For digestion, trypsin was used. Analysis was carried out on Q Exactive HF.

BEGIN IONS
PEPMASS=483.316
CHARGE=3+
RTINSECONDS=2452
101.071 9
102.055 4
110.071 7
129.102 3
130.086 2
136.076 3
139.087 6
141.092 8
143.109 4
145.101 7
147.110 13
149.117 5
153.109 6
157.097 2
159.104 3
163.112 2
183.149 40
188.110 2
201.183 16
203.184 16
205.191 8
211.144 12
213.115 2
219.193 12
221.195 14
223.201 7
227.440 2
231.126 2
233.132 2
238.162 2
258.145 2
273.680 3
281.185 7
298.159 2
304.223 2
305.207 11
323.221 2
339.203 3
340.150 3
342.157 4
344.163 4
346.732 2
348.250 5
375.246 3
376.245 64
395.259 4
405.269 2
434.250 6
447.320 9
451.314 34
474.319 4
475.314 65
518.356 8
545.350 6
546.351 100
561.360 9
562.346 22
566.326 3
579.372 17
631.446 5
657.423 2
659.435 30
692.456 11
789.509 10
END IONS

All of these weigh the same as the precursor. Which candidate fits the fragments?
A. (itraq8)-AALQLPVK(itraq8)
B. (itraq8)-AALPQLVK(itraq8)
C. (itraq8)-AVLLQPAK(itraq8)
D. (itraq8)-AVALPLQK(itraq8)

Chosen: D ((itraq8)-AVALPLQK(itraq8)).

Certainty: very high
Fragment matches: 451.314 y1, 579.372 y2, 692.456 y3, 346.732 y3++, 789.509 y4, 395.259 y4++, 376.245 b1, 475.314 b2, 546.351 b3, 659.435 b4, 561.360 y2-H2O, 562.346 y2-NH3, 348.250 a1, 447.320 a2, 518.356 a3, 183.149 internal LP-CO, 211.144 internal LP, 101.071 immonium Q